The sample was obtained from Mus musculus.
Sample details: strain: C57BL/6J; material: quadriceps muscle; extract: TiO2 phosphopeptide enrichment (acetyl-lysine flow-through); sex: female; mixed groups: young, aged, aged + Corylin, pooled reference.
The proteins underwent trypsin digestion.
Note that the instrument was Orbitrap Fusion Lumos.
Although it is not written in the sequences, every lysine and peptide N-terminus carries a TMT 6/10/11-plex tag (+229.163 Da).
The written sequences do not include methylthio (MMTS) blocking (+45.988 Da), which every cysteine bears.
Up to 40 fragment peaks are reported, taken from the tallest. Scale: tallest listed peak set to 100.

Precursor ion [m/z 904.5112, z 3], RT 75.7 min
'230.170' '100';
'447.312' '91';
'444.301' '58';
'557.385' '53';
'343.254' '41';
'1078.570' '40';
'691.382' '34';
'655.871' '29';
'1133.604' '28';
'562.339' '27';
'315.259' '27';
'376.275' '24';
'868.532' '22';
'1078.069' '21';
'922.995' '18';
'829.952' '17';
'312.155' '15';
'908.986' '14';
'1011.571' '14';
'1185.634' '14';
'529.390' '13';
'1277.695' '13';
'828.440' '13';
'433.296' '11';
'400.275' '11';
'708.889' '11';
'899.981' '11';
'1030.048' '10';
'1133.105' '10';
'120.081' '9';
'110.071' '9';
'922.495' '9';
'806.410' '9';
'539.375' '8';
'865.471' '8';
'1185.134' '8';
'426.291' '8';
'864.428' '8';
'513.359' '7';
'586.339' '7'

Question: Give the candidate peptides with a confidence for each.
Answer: ITLPVDFVTADKFDEN(deam)AK (confidence 99%)

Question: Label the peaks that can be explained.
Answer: 120.081: imm(F), 230.170: intact tag, 312.155: internal PVD, 315.259: a1, 343.254: b1, 376.275: y1, 426.291: b2-H2O, 444.301: b2, 447.312: y2, 529.390: a3, 539.375: b3-H2O, 557.385: b3, 562.339: y3, 655.871: y7(2+), 691.382: y4, 806.410: y5, 868.532: b6, 922.495: y12(2+), 922.995: y12(2+) M+1, 1078.069: y15(2+), 1078.570: y15(2+) M+1, 1133.105: b16(2+), 1185.134: y17(2+), 1185.634: y17(2+) M+1

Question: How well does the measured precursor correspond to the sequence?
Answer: theoretical_mz=904.5085; error=+2.9 ppm.

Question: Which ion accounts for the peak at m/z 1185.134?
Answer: The m/z 1185.134 peak is y17(2+), meaning the last 17 residues (TLPVDFVTADKFDENAK), charge 2+.